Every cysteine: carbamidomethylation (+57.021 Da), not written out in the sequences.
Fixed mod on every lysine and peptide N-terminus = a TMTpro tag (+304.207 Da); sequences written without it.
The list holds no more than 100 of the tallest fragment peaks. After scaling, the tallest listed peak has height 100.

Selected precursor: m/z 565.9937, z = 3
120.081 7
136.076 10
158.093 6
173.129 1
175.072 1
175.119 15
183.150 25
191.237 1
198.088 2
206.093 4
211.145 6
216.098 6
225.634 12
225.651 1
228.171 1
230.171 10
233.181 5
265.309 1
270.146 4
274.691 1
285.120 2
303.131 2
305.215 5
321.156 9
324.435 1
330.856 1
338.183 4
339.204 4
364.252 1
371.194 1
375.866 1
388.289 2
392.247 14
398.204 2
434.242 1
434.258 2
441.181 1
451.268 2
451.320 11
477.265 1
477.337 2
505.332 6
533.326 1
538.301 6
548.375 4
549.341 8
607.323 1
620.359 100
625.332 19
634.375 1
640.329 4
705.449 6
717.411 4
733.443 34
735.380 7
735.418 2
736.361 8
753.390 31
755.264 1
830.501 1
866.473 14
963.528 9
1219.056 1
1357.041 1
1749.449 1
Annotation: 175.12 -> y1 +R | 338.18 -> y2 +Y | 451.27 -> y3 +L | 538.30 -> y4 +S | 625.33 -> y5 +S | 753.39 -> y6 +Q | 866.47 -> y7 +I | 963.53 -> y8 +P | 392.25 -> b1 +S | 505.33 -> b2 +I | 620.36 -> b3 +D | 733.44 -> b4 +L | 830.50 -> b5 +P | 158.09 -> y1-NH3 | 321.16 -> y2-NH3 | 434.24 -> y3-NH3 | 607.32 -> y5-H2O | 735.38 -> y6-H2O | 736.36 -> y6-NH3 | 364.25 -> a1 | 477.34 -> a2 | 705.45 -> a4 | 175.07 -> internal SS | 183.15 -> internal LP-CO | 198.09 -> internal QS-H2O | 211.15 -> internal LP | 216.10 -> internal QS | 285.12 -> internal QSS-H2O | 303.13 -> internal QSS | 339.20 -> internal PIQ | 136.08 -> Imm-Y | 305.22 -> intact tag
Best match: SIDLPIQSSLYR, secure, 99%
PTMs: only the fixed ones
Elemental formula: C70[13C]7H127N17[15N]2O23
Mass error: +3.8 ppm
Share of listed intensity explained: 78%
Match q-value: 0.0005
Source protein: Heat shock 70 kDa protein 4L (Hspa4l, F7F2F3)
Species: Rattus norvegicus
Order not shown by the fragments: none

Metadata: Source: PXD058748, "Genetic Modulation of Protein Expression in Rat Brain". Sample from Rattus norvegicus. Recorded for this sample: material: whole brain. The sample was digested using trypsin. Instrument: Orbitrap Fusion, HCD.